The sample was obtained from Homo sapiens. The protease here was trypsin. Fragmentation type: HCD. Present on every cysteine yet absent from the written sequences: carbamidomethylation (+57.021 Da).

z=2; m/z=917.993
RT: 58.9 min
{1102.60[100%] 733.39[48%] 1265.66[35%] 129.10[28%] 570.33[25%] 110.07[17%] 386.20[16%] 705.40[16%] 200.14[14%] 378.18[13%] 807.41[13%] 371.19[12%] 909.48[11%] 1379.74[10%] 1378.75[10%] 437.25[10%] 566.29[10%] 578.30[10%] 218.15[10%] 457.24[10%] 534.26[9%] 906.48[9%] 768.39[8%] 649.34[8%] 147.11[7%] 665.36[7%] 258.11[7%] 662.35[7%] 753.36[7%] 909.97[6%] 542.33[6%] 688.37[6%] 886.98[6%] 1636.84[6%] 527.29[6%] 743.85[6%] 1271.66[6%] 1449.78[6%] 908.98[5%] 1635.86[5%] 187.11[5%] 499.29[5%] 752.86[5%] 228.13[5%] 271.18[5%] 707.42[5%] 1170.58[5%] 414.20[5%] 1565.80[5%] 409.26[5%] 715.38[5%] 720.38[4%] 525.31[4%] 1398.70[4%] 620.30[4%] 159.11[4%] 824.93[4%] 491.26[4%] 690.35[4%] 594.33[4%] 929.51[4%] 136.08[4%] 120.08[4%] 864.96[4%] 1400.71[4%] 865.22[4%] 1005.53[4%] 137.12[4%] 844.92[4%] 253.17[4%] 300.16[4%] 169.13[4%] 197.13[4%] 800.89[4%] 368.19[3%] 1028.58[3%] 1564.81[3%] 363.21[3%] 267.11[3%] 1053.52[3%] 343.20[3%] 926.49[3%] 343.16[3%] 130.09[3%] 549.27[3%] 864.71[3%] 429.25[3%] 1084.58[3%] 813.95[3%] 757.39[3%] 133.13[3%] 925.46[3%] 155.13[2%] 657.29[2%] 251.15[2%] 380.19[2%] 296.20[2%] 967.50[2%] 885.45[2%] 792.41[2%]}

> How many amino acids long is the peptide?
Residues: 18.

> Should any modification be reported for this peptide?
The answer is no.

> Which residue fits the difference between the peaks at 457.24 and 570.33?
The gap comes to 113.09. The residue that fits is leucine or isoleucine (L/I), residue mass 113.08.

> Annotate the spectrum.
1102.60 y(11), 733.39 b(7), 1265.66 y(12), 129.10 y(1)-H2O, 570.33 b(6), 386.20 b(4), 705.40 a(7), 200.14 b(2), 378.18 y(3), 807.41 y(8), 371.19 int ADAL, 909.48 parent-NH3²⁺, 1378.75 y(13), 578.30 y(5), 218.15 y(2), 457.24 b(5), 906.48 y(9), 649.34 y(6), 147.11 y(1), 258.11 int ADA, 542.33 a(6), 1449.78 y(14), 908.98 parent-H2O²⁺, 1635.86 y(16), 187.11 int VS, 271.18 b(3), 715.38 b(7)-H2O, 720.38 y(7), 525.31 int PVVSAA, 159.11 int VS-CO, 491.26 y(4), 929.51 b(9), 136.08 imm. Y, 1005.53 y(10), 253.17 b(3)-H2O, 300.16 int DAL, 169.13 int PV-CO, 197.13 int PV, 368.19 b(4)-H2O, 1028.58 b(10), 1564.81 y(15), 343.20 int AASI, 130.09 y(1)-NH3, 429.25 a(5), 1084.58 y(11)-H2O, 296.20 int PVV

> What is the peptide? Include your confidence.
AKADALYPVVSAASICAK
Assignment confidence: confident, 99%

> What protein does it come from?
Ribonuclease H2 subunit A (RNASEH2A, O75792), residues 166 to 183.

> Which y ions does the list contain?
y1, y2, y3, y4, y5, y6, y7, y8, y9, y10, y11, y12, y13, y14, y15 and y16.

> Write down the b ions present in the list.
b2, b3, b4, b5, b6, b7, b9 and b10.

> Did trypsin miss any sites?
1 (after K2).